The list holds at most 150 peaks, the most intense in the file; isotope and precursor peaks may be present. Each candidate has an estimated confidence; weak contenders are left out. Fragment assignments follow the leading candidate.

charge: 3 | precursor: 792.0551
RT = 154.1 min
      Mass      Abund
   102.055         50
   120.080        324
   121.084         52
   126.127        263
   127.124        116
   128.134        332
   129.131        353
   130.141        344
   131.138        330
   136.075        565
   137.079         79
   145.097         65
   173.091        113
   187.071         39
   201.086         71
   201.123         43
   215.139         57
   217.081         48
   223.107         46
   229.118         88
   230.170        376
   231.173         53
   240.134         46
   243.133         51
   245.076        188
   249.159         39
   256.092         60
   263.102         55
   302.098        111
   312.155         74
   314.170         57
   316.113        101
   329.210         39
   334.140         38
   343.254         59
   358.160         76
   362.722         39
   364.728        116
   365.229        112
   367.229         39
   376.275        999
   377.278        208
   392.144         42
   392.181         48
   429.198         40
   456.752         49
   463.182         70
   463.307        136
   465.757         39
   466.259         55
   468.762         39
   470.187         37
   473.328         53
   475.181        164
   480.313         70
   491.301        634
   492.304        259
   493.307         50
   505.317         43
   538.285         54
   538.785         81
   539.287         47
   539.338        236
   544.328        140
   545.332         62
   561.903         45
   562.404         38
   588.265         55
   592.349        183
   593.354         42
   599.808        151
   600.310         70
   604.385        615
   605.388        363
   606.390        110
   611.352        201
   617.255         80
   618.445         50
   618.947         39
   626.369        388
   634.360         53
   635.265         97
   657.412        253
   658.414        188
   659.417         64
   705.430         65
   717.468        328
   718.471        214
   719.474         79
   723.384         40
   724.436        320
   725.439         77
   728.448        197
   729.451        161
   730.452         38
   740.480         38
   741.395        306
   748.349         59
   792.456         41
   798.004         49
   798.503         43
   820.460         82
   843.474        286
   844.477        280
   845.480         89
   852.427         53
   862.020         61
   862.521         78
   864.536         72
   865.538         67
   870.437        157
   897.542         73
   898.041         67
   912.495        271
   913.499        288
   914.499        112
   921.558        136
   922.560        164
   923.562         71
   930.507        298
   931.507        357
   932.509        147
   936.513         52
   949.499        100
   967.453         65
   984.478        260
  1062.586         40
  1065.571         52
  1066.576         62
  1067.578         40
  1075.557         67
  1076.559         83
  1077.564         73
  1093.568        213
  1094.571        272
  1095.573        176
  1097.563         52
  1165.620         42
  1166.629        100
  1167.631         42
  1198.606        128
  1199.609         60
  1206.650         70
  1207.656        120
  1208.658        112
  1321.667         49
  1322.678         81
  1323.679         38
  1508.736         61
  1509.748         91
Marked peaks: 376.275 (y1), 539.338 (y2), 626.369 (y3), 741.395 (y4), 870.437 (y5), 984.478 (y6), 1097.563 (y7), 1198.606 (y8), 599.808 (y8^2+), 173.091 (b2), 635.265 (b6), 748.349 (b7), 723.384 (y4-H2O), 852.427 (y5-H2O), 967.453 (y6-NH3), 617.255 (b6-H2O), 145.097 (a2), 314.170 (int(EAI)), 316.113 (int(DEA)), 334.140 (int(AFD)), 358.160 (int(ELD)), 392.144 (int(FDE)), 429.198 (int(DEAI)), 463.182 (int(AFDE)), 102.055 (Imm-E), 120.080 (Imm-F), 136.075 (Imm-Y), 230.170 (cleaved tag), 126.127 (reporter ion), 127.124 (reporter ion), 128.134 (reporter ion), 129.131 (reporter ion), 130.141 (reporter ion), 131.138 (reporter ion), 121.084 (Imm-F M+1), 137.079 (Imm-Y M+1), 231.173 (cleaved tag M+1), 377.278 (y1 M+1), 600.310 (y8^2+ M+1), 1199.609 (y8 M+1)
Likeliest peptide: TAFDEAIAELDTLNEDSYK(+229.16)
Certainty: 99%
PTMs: a TMT 6/10/11-plex tag on K19 | Theoretical neutral mass: 2373.1427 Da | Precursor error: +0.3 ppm | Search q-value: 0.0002 | Protein match: 14-3-3 protein theta (YWHAB, A0ABI7VTP6) | Location: 227-245

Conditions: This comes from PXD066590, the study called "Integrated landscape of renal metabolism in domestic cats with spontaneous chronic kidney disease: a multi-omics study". Sample organism: Felis catus. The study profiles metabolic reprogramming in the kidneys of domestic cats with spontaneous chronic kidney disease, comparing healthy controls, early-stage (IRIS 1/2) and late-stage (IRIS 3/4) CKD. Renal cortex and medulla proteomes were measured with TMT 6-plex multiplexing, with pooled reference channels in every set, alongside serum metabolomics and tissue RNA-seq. Conditions of this sample: material: kidney cortex. The protein sample was treated with trypsin for digestion. Note that the instrument was Orbitrap Fusion Lumos.